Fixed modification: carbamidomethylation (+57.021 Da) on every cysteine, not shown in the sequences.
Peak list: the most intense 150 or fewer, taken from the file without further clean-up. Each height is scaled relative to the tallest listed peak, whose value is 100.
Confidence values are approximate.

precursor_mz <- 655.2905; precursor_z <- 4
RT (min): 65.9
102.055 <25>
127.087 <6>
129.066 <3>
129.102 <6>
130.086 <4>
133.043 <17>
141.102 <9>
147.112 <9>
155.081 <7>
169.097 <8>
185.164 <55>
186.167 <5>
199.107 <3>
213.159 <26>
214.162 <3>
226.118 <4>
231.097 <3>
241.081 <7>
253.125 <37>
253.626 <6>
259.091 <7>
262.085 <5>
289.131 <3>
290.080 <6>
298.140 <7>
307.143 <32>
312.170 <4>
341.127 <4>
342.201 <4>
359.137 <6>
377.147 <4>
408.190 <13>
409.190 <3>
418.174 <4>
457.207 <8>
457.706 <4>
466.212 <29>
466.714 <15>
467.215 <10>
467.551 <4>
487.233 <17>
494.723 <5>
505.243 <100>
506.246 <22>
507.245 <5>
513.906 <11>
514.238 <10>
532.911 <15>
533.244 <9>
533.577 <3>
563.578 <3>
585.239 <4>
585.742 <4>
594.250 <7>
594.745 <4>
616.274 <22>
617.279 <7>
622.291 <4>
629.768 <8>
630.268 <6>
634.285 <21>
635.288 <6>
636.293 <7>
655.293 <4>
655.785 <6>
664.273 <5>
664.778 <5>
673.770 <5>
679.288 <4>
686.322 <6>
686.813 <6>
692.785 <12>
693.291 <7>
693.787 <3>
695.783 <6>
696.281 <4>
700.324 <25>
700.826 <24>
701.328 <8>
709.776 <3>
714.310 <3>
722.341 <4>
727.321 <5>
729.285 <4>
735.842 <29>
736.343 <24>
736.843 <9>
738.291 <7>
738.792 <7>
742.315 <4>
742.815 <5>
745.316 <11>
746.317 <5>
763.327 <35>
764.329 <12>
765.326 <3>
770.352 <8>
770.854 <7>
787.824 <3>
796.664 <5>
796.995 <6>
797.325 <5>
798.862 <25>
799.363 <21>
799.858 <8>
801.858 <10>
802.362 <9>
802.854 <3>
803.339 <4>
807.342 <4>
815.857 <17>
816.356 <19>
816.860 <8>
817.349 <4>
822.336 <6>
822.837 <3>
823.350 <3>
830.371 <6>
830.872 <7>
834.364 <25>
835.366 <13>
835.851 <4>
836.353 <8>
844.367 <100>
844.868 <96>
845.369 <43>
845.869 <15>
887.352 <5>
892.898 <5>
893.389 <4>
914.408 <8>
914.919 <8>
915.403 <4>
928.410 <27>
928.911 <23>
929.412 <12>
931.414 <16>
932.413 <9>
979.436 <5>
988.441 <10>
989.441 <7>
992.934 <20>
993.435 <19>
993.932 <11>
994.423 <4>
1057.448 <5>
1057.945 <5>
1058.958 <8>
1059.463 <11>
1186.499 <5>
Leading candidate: LVECPSHREYQACGPAEEPTCK (very high, 99%)
PTMs: only the fixed ones; Formula: C108H168N32O38S3; Bonds covered: 16 of 21; Species: Homo sapiens; Measured neutral mass: 2617.133 Da; Residues the ladder does not order: L1-V2, P5-S6, H7-Y10
Ions assigned: y1 +K = 147.112 | y2 +C = 307.143 | y3 +T = 408.190 | y4 +P = 505.243 | y4^2+ = 253.125 | y5 +E = 634.285 | y6 +E = 763.327 | y7 +A = 834.364 | y8 +P = 931.414 | y8^2+ = 466.212 | y9 +G = 988.441 | y9^2+ = 494.723 | y18^2+ = 1058.958 | b2 +LV = 213.159 | b3 +E = 342.201 | b6 +CPS = 686.322 | b10^2+ = 636.293 | b11^2+ +Q = 700.324 | b12^2+ +A = 735.842 | b13^2+ +C = 815.857 | b14^2+ +G = 844.367 | b15^2+ +P = 892.898 | b16^2+ +A = 928.410 | b17^2+ +E = 992.934 | b18^2+ +E = 1057.448 | y1-H2O = 129.102 | y1-NH3 = 130.086 | y2-H2O = 289.131 | y4-H2O = 487.233 | y5-H2O = 616.274 | y6-H2O = 745.316 | y7-H2O = 816.356 | y8-H2O^2+ = 457.207 | b12-NH3^2+ = 727.321 | b13-NH3^2+ = 807.342 | b14-NH3^2+ = 835.851 | a2 = 185.164 | p^4+ = 655.293 | int GP-CO = 127.087 | int PA-CO = 141.102 | int GP = 155.081 | int PA = 169.097 | int PT = 199.107 | int GPA = 226.118 | int EE-CO = 231.097 | int EE-H2O = 241.081 | int EE = 259.091 | int TC = 262.085 | int EC = 290.080 | int PAE = 298.140 | int PTC-H2O = 341.127 | int PTC = 359.137 | int PSHREY = 770.352 | E immonium = 102.055 | C(cam) immonium = 133.043 | a2 M+1 = 186.167 | b2 M+1 = 214.162 | y4^2+ M+1 = 253.626 | y3 M+1 = 409.190 | y8-H2O^2+ M+1 = 457.706 | y8^2+ M+1 = 466.714 | y8^2+ M+2 = 467.215 | y4 M+1 = 506.246 | y4 M+2 = 507.245 | y5-H2O M+1 = 617.279 | y5 M+1 = 635.288 | b11^2+ M+1 = 700.826 | b11^2+ M+2 = 701.328 | b12^2+ M+1 = 736.343 | b12^2+ M+2 = 736.843 | y6-H2O M+1 = 746.317 | y6 M+1 = 764.329 | y6 M+2 = 765.326 | y7 M+1 = 835.366 | b14^2+ M+1 = 844.868 | b14^2+ M+2 = 845.369 | b14^2+ M+3 = 845.869 | b16^2+ M+1 = 928.911 | b16^2+ M+2 = 929.412 | y8 M+1 = 932.413 | y9 M+1 = 989.441 | b17^2+ M+1 = 993.435 | b17^2+ M+2 = 993.932 | b18^2+ M+1 = 1057.945 | y18^2+ M+1 = 1059.463

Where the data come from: Organism(s): Homo sapiens. Sample details: material: colorectal tissue, microdissected cells (FFPE); clinical group: normal mucosa. Method used for fragmentation: HCD.